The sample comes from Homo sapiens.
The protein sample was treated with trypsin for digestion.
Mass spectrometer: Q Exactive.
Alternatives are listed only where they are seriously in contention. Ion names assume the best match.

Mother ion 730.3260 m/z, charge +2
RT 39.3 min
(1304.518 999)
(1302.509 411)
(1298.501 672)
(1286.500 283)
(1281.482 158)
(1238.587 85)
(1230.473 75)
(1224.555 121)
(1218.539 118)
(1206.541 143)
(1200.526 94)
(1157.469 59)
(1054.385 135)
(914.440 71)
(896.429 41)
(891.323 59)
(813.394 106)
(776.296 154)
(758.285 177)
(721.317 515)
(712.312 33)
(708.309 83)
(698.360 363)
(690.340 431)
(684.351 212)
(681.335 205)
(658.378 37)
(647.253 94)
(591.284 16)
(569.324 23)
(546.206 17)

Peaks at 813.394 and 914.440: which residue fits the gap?
Between the peaks lies a gap of 101.046, matching threonine (T), for which the residue mass is 101.048.

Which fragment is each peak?
y3 at 546.206 | y4 at 647.253 | y5 at 776.296 | y6 at 891.323 | y7 at 1054.385 | b2 at 569.324 | b3 at 684.351 | b4 at 813.394 | b5 at 914.440 | b6 at 1157.469 | y5-H2O at 758.285 | b5-H2O at 896.429 | p-H3PO4(2+) at 681.335 | p-H2O(2+) at 721.317

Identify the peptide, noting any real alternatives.
(tmtpro)-TYDETY(ph)QR (99%)

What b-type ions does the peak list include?
b2, b3, b4, b5 and b6.

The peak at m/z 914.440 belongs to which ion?
Ion: b5. m/z: 914.440. Corresponds to the first 5 residues (TYDET), charge 1+.

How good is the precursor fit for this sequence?
The calculated value is m/z 730.3249, and the resulting error is +1.5 ppm.

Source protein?
Protein phosphatase 1 regulatory subunit 12A (PPP1R12A, O14974), residues 761 to 768.